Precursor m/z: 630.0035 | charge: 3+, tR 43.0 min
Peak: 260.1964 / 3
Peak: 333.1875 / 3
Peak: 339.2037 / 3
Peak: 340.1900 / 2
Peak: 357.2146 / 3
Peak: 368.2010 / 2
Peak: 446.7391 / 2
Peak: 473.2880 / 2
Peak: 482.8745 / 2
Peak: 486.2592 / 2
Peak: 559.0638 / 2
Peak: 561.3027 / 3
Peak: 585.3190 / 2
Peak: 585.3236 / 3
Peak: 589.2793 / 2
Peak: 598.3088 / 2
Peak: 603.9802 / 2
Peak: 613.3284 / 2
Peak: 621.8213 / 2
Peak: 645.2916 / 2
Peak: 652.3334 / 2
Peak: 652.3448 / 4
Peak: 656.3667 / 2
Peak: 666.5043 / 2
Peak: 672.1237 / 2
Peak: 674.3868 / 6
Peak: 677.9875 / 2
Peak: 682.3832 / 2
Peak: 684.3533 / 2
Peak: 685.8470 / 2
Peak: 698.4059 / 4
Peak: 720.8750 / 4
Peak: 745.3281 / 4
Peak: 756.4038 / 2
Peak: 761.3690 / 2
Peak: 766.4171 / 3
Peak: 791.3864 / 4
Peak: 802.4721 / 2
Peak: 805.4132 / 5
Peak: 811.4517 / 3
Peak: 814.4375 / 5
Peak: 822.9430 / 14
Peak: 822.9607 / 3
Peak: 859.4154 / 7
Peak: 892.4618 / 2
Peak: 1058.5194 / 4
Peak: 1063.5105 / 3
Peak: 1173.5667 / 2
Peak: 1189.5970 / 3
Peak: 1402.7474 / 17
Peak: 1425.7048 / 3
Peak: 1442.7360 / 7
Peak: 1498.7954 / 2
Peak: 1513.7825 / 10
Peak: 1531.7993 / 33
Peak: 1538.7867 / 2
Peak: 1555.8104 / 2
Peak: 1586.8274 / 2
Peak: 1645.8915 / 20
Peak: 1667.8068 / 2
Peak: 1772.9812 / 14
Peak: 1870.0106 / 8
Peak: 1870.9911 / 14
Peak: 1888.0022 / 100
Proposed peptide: DKLEVLNNC(cam)KLDLWK
Match probability: 99%
Mods: carbamidomethylation on C9; Cleavages seen: 11 of 14; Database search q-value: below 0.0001; Neutral mass: 1886.989 Da; Stretches of unproven order: N7-C9, W14-K15
Explained peaks: y2 (333.1875) | b3-H2O (339.2037) | b3-NH3 (340.1900) | b3 (357.2146) | b4 (486.2592) | y4 (561.3027) | b5 (585.3236) | y10²⁺ (652.3448) | y5-H2O (656.3667) | y5 (674.3868) | b6 (698.4059) | y6 (802.4721) | y13-NH3²⁺ (814.4375) | y13²⁺ (822.9430) | y9-NH3 (1173.5667) | y11 (1402.7474) | b12-NH3 (1425.7048) | b12 (1442.7360) | y12-H2O (1513.7825) | y12 (1531.7993) | b13-NH3 (1538.7867) | b13 (1555.8104) | y14 (1772.9812) | p (1888.0022)

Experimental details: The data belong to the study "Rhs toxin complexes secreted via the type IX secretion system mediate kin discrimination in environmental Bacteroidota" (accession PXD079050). Origin (species): Chryseobacterium nematophagum. The sample was digested using trypsin. Recorded on timsTOF HT.